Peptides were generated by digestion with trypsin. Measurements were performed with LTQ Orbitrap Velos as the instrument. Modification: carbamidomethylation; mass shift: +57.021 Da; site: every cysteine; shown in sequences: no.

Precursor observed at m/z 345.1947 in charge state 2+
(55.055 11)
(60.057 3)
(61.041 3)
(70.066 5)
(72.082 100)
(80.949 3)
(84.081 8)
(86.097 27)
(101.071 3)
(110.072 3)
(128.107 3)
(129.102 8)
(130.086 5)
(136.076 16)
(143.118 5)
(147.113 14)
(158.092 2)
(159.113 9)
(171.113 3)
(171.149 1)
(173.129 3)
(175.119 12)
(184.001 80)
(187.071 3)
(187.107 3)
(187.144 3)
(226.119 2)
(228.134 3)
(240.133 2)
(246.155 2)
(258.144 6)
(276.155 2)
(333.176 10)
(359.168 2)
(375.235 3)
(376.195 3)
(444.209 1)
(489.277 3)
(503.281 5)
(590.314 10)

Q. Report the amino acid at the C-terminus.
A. Lysine, symbol K.

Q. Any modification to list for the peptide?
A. Modifications to report: none.

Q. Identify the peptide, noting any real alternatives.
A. VSGLGEK (99%)

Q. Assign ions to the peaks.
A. immonium V = 72.082, immonium K-17 = 84.081, immonium L/I = 86.097, y1-18 = 129.102, y1-17 = 130.086, internal-GL-28 = 143.118, y1 = 147.113, a2 = 159.113, internal-GL = 171.113, internal-GE = 187.071, b2 = 187.107, b3-18 = 226.119, internal-GLG = 228.134, y2-18 = 258.144, y2 = 276.155, y3 = 333.176, y5 = 503.281, y6 = 590.314

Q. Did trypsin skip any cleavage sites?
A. It has none.

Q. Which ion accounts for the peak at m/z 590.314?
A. The identity of the m/z 590.314 peak is y6: the last 6 residues (SGLGEK), charge 1+.

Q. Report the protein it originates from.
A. Filamin-A (FLNA, P21333), residues 976 to 982.